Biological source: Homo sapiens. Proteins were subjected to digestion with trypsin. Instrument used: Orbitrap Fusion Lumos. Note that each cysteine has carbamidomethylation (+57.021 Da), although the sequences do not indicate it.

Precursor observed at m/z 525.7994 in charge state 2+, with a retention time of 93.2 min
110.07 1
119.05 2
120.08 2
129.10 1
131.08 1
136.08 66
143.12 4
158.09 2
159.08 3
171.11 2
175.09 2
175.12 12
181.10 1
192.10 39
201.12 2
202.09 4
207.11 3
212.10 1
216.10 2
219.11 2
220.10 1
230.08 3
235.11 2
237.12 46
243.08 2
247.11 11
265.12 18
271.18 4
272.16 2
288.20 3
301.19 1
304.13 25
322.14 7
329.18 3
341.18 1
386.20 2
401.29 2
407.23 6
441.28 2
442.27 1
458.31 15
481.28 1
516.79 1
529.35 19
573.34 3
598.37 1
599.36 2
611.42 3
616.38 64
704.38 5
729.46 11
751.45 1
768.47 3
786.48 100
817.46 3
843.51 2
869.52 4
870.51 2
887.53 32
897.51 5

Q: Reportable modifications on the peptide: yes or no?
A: No reportable modification.

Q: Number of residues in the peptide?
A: 10 residues in total.

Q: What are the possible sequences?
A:
* YTGLSAGLLR - near certain

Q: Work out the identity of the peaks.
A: internal TG-CO = 131.08, Imm-Y = 136.08, internal GL-CO = 143.12, y1-NH3 = 158.09, internal TG = 159.08, internal GL = 171.11, y1 = 175.12, internal LS = 201.12, internal SAG = 216.10, a2 = 237.12, b2-H2O = 247.11, b2 = 265.12, y2-NH3 = 271.18, internal TGL = 272.16, y2 = 288.20, b3-H2O = 304.13, b3 = 322.14, internal GLSA = 329.18, y3 = 401.29, y4-NH3 = 441.28, y4 = 458.31, y5 = 529.35, y6-H2O = 598.37, y6 = 616.38, y7 = 729.46, y8-H2O = 768.47, y8 = 786.48, y9-H2O = 869.52, y9 = 887.53